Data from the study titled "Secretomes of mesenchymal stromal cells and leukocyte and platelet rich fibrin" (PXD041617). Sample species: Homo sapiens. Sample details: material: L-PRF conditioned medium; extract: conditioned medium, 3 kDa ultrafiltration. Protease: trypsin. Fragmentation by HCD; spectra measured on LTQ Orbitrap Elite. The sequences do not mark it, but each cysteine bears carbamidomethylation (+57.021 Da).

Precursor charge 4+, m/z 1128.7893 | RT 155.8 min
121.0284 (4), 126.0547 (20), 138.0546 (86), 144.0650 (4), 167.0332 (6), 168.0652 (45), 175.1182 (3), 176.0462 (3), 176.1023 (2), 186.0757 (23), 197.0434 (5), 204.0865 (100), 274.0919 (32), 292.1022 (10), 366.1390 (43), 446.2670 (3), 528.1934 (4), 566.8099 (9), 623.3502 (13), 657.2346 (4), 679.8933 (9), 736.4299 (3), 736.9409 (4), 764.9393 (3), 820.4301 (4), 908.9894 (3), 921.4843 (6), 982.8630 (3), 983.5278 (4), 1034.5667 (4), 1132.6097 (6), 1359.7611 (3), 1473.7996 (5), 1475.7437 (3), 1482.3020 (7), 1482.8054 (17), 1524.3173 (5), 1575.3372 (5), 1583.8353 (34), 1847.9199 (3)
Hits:
* LSLHRPALEDLLLGSEAN(+1548.54)LTCTLTGLR [probable, 90%]
Molecular formula: C187H315N41O84S
Matched intensity: 86%
Bonds covered: 10 of 26
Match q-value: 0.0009
Order not fixed by the main ion series: L1-D10, S15-N18, C21-L23, T24-L26
Matched peaks: HexNAc fragment = 138.0546 | HexNAc fragment = 144.0650 | HexNAc-2H2O = 168.0652 | y1 = 175.1182 | HexNAc-H2O = 186.0757 | HexNAc = 204.0865 | NeuAc-H2O = 274.0919 | NeuAc = 292.1022 | HexHexNAc = 366.1390 | y4 = 446.2670 | Hex2HexNAc = 528.1934 | b10(2+) = 566.8099 | b11(2+) = 623.3502 | HexHexNAcNeuAc = 657.2346 | b12(2+) = 679.8933 | b13(2+) = 736.4299 | b14(2+) = 764.9393 | y7 = 820.4301 | y8 = 921.4843 | y9 = 1034.5667 | b10 = 1132.6097 | Y0(2+) = 1482.3020 | Y0(2+)+i = 1482.8054 | Y1(2+) = 1583.8353